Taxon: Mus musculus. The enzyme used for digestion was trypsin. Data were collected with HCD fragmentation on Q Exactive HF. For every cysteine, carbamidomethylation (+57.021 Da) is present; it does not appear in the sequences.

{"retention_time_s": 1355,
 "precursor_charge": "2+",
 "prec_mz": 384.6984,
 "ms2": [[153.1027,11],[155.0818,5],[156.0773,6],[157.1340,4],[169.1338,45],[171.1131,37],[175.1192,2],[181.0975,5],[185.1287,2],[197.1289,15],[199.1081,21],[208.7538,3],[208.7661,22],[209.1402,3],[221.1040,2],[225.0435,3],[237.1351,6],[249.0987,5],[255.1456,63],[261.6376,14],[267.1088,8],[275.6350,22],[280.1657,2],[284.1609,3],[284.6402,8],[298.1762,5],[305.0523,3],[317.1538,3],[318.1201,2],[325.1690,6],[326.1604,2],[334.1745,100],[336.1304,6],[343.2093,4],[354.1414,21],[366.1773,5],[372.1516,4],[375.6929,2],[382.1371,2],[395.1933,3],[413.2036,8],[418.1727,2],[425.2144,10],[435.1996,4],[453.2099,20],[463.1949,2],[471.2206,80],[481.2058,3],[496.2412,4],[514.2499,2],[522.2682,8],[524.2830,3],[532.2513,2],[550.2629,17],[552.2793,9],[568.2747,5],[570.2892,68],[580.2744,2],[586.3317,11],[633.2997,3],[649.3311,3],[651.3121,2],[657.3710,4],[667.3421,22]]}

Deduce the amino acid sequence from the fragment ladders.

The precursor at m/z 384.6984, charge 2+, has a neutral mass of 767.382 Da.

y series, C-terminal residue first, counted from water plus a proton (19.018):
y2 255.1456: +236.1278 = a gap that may be H + V (this step gives no order)
y4 471.2206: +216.0750 = a gap that may be D + T, or E + S (this step gives no order)
y5 570.2892: +99.0686 = V
y6 667.3421: +97.0529 = P
Interval from the last y ion to the full peptide (MH+): 101.05 = T

Start at 1.007 (a proton) and follow the b series from the N-terminus:
b2 199.1081: +198.1008 = a gap that may be P + T (this step gives no order)
b3 298.1762: +99.0681 = V
b5 514.2499: +216.0737 = a gap that may be D + T, or E + S (this step gives no order)
b6 651.3121: +137.0622 = H
MH+ - H2O - last b ion: 99.07 = V

That gives TPV[216.0737]HV; these steps do not settle the rest.

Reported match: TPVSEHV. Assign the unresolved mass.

SE weighs 216.075, for the gap of 216.0737.
Its calculated mass is 767.381 Da, and the precursor gives 767.382.

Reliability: high
Labelled peaks: 255.1456 is y2+ +HV; 471.2206 is y4+ +SE; 570.2892 is y5+ +V; 667.3421 is y6+ +P; 334.1745 is y6++; 199.1081 is b2+ +TP; 298.1762 is b3+ +V; 514.2499 is b5+ +SE; 651.3121 is b6+ +H; 326.1604 is b6++; 237.1351 is y2-H2O+; 366.1773 is y3-H2O+; 453.2099 is y4-H2O+; 552.2793 is y5-H2O+; 649.3311 is y6-H2O+; 325.1690 is y6-H2O++; 181.0975 is b2-H2O+; 280.1657 is b3-H2O+; 496.2412 is b5-H2O+; 633.2997 is b6-H2O+; 317.1538 is b6-H2O++; 171.1131 is a2+; 375.6929 is prec-H2O++; 169.1338 is int. PV-CO; 197.1289 is int. PV; 249.0987 is int. EH-H2O; 267.1088 is int. EH; 284.1609 is int. PVS; 336.1304 is int. SEH-H2O; 354.1414 is int. SEH; 413.2036 is int. PVSE; 550.2629 is int. PVSEH